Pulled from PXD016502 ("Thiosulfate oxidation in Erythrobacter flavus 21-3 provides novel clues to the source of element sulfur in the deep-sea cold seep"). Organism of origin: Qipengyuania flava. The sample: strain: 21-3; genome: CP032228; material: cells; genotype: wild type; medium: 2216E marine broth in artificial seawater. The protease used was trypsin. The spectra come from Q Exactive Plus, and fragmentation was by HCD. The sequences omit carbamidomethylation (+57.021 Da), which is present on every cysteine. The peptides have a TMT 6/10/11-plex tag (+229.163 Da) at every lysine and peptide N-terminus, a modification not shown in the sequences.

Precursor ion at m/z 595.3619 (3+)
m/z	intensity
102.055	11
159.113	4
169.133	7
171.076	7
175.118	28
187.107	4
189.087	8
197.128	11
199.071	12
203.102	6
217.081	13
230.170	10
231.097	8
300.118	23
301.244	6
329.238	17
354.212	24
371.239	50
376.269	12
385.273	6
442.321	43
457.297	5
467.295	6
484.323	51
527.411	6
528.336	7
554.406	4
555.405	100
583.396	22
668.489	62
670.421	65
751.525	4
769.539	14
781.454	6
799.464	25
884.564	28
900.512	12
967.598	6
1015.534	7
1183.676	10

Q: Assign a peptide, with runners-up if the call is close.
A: {"VLLLTDTESVLPVR": "firm"}

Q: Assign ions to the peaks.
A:
m/z 102.06: immonium E
m/z 159.11: int(SV-CO)
m/z 169.13: int(PV-CO)
m/z 175.12: y1+
m/z 187.11: int(SV)
m/z 189.09: int(TD-CO)
m/z 197.13: int(PV)
m/z 199.07: int(TD-H2O)
m/z 203.10: int(TE-CO)
m/z 217.08: int(TD)
m/z 230.17: cleaved tag
m/z 231.10: int(TE)
m/z 301.24: a1+
m/z 329.24: b1+
m/z 354.21: y3-NH3+
m/z 371.24: y3+
m/z 442.32: b2+
m/z 467.30: y4-NH3+
m/z 484.32: y4+
m/z 527.41: a3+
m/z 555.41: b3+
m/z 583.40: y5+
m/z 668.49: b4+
m/z 670.42: y6+
m/z 751.53: b5-H2O+
m/z 769.54: b5+
m/z 781.45: y7-H2O+
m/z 799.46: y7+
m/z 884.56: b6+
m/z 900.51: y8+
m/z 967.60: b7-H2O+
m/z 1015.53: y9+
m/z 1183.68: b9-H2O+

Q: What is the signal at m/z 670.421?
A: mz=670.421; ion=y6+; description=the last 6 residues (SVLPVR), charge 1+

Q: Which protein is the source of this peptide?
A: Cell shape-determining protein MreC (D0Y83_10455, A0A5P6NCG6), residues 183 to 196; it is shared, with other genes numbering 1.

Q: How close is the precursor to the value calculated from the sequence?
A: Computed m/z 595.3625, giving -1.1 ppm error.